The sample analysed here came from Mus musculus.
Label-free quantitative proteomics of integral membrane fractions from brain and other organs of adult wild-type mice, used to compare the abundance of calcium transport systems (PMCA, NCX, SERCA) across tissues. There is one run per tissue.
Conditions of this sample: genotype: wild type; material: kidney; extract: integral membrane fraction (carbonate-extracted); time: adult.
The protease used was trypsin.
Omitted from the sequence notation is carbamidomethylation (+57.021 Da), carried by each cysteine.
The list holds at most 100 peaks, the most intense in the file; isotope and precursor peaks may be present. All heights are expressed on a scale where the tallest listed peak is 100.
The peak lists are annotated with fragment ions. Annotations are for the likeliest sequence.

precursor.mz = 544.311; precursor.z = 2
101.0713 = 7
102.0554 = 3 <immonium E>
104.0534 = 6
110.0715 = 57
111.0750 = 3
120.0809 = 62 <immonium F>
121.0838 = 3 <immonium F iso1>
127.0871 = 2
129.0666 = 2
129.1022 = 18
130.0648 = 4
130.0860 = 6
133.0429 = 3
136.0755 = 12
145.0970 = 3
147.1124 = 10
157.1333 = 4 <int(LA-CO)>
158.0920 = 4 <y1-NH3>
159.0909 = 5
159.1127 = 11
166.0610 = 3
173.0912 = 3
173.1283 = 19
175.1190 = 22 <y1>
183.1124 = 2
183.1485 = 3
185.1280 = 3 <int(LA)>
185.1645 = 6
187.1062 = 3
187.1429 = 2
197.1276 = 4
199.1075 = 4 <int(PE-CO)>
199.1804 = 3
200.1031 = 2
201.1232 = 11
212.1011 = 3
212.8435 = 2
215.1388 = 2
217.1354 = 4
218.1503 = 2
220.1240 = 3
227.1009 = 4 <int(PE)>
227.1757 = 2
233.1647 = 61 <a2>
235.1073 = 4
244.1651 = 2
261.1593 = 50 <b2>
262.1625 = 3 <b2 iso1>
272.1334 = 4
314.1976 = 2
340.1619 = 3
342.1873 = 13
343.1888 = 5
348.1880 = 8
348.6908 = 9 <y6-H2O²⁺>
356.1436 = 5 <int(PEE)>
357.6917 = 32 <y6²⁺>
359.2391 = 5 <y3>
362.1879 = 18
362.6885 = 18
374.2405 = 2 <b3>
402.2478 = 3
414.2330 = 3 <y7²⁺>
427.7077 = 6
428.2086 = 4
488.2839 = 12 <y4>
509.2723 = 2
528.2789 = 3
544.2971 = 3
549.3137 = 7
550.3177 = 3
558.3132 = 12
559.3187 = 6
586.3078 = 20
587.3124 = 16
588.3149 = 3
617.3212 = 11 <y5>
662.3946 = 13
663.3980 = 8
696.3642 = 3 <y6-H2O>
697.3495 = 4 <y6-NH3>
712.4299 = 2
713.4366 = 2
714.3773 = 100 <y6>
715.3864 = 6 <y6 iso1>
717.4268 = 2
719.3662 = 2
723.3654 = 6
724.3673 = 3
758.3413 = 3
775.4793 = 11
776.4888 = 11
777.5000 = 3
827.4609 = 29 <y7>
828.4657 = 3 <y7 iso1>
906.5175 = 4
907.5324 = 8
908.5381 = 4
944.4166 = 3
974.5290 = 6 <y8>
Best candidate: LFLPEELAR, 99%
Molecular formula: C51H82N12O14
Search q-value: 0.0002
Source protein: Neuferricin (Cyb5d2, Q5SSH8)
Residues: 37-45
Protein's organism: Mus musculus
Precursor neutral mass: 1086.607 Da
Probable second peptide in the scan: RGQPFHMILFLNR (3+, m/z 543.63): b3 342.1873, y3 402.2478, y4 549.3137, b5 586.3078, y5 662.3946, b6 723.3654, y6 775.4793, y7 906.5175